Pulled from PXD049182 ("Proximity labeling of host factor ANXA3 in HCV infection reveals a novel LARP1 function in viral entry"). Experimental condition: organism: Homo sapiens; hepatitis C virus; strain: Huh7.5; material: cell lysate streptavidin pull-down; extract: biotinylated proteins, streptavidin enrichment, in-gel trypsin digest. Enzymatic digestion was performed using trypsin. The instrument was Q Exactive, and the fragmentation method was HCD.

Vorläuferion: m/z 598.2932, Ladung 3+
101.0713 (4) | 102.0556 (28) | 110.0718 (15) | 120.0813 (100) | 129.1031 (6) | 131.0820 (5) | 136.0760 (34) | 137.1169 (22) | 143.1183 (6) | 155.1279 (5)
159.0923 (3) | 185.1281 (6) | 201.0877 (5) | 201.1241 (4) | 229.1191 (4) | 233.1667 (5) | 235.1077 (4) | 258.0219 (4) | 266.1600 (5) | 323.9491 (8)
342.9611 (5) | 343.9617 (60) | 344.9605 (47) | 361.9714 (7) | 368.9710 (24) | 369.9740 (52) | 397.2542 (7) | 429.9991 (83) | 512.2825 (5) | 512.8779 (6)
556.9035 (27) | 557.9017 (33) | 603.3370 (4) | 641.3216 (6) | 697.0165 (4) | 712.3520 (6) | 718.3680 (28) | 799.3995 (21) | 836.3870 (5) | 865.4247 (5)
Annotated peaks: {"155.1279": "y1 +K[Label:13C(6)15N(2)]", "397.2542": "y3 +LE", "512.2825": "y4 +D", "641.3216": "y5 +E", "712.3520": "y6 +A", "799.3995": "y7 +S", "603.3370": "b5", "718.3680": "b6 +D", "865.4247": "b7 +F", "137.1169": "y1-H2O", "266.1600": "y2-H2O", "102.0556": "E immonium", "120.0813": "F immonium", "136.0760": "Y immonium"}
Top hit: K[Label:13C(6)15N(2)]FGYVDFESAEDLEK[Label:13C(6)15N(2)] (prob. 99%)
Mods: a heavy SILAC label on K1 and a heavy SILAC label on K15
Molecular formula: C69[13C]12H117N13[15N]4O28
Calculated monoisotopic mass: 1791.8538 Da
Mass error: +2.2 ppm
Bonds covered: 9 of 14
From protein: Nucleolin (NCL, P19338)
Measured neutral mass: 1791.858 Da
Residues whose order the peaks leave open: K1-V5, L13-E14